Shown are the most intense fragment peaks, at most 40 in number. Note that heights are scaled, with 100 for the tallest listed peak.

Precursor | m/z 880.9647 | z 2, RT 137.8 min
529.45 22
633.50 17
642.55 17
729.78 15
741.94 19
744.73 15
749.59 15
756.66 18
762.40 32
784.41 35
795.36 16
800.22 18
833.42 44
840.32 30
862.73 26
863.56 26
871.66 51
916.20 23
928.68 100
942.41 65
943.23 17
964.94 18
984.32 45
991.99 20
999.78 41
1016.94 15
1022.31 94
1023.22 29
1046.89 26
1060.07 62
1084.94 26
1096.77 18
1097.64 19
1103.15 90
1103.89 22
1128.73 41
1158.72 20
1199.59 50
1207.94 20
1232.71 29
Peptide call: [Carbamidomethyl]-LLDYAEAGDNIGALLR (45%); alternatively LLD[Carbamidomethyl]YAEAGDNIGALLR (10%)
The peaks do not settle the modification site.
Observed mass: 1759.915 Da
Fragment annotation for the leading candidate: 529.45 -> y5, 633.50 -> b5, 642.55 -> y6, 756.66 -> y7, 762.40 -> b6, 833.42 -> b7, 871.66 -> y8, 928.68 -> y9, 999.78 -> y10, 1128.73 -> y11, 1199.59 -> y12, 1232.71 -> b11

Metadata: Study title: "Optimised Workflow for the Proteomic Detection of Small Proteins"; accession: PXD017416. Organism(s): Bacillus subtilis subsp. subtilis str. 168. Conditions of this sample: strain: 168 trp+; material: cells; extract: trypsin digest; method: LTQ Orbitrap Elite, CID. For digestion, trypsin was used. Fragment ions were generated by CID. Expect fragment mass errors of up to 0.5 m/z.